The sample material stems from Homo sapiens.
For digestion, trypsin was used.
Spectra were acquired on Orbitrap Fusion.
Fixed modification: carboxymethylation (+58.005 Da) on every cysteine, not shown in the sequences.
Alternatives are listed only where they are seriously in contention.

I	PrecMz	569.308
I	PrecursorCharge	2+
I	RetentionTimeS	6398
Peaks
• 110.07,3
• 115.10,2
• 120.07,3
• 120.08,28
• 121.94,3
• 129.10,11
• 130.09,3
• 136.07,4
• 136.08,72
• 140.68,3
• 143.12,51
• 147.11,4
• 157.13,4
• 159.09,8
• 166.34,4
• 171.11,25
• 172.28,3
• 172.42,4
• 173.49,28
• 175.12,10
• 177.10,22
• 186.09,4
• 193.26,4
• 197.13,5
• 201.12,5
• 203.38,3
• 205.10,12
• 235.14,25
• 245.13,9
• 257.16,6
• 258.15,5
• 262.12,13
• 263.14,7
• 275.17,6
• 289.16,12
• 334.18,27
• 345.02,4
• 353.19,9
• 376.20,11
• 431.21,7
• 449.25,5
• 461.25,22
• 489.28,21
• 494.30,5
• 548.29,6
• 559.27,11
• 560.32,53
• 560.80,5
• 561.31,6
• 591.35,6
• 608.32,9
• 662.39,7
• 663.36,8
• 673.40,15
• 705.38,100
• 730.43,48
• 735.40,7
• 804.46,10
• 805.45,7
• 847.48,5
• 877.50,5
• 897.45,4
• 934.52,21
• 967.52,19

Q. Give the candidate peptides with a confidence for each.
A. {"AVYVPFWQK": "confident, 99%"}

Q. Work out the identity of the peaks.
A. {"imm F": 120.08, "y1-H2O": 129.10, "y1-NH3": 130.09, "imm Y": 136.08, "a2": 143.12, "y1": 147.11, "imm W": 159.09, "b2": 171.11, "int VP": 197.13, "int VY-CO": 235.14, "int PF": 245.13, "y2-H2O": 257.16, "y2-NH3": 258.15, "int VY": 263.14, "y2": 275.17, "b3": 334.18, "y5²⁺": 353.19, "int PFW": 431.21, "y3": 461.25, "int PFWQ": 559.27, "prec-NH3²⁺": 560.80, "y4": 608.32, "y5": 705.38, "y7": 967.52}

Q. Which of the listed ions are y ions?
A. y1, y2, y3, y4, y5 and y7.

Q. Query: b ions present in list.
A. b2 and b3.

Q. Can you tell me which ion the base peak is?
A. The peak at m/z 705.38 is y5: the last 5 residues (PFWQK), charge 1+.

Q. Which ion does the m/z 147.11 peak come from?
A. m/z 147.11 is due to y1, that is, the last residue (K), charge 1+.